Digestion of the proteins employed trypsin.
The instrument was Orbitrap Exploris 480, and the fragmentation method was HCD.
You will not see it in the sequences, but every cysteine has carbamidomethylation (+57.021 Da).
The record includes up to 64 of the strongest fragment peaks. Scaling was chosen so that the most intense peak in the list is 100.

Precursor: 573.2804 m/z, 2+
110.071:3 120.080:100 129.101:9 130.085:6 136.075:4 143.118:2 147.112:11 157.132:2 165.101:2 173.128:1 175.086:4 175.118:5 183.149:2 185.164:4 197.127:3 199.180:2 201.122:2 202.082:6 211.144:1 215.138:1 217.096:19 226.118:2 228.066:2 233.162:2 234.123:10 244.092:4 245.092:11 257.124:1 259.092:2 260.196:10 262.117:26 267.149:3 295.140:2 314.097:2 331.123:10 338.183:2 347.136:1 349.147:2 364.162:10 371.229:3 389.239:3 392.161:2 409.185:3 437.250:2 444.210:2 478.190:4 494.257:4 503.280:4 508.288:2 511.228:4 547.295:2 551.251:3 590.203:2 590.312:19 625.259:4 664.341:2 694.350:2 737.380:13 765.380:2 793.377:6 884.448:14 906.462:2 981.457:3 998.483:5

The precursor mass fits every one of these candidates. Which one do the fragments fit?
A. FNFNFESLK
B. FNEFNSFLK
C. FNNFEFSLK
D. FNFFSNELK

(D)
Matched b and y ions by option: 7 for A, 5 for B, 5 for C and 10 for D.

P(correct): 0.99
Ion assignments: 147.112 y1 +K, 260.196 y2 +L, 389.239 y3 +E, 503.280 y4 +N, 590.312 y5 +S, 737.380 y6 +F, 884.448 y7 +F, 998.483 y8 +N, 262.117 b2 +FN, 409.185 b3 +F, 129.101 y1-H2O, 130.085 y1-NH3, 371.229 y3-H2O, 245.092 b2-NH3, 392.161 b3-NH3, 234.123 a2, 202.082 internal-SN, 244.092 internal-NE, 267.149 internal-FF-CO, 295.140 internal-FF, 331.123 internal-SNE, 349.147 internal-FSN, 444.210 internal-SNEL, 478.190 internal-FSNE, 120.080 immonium F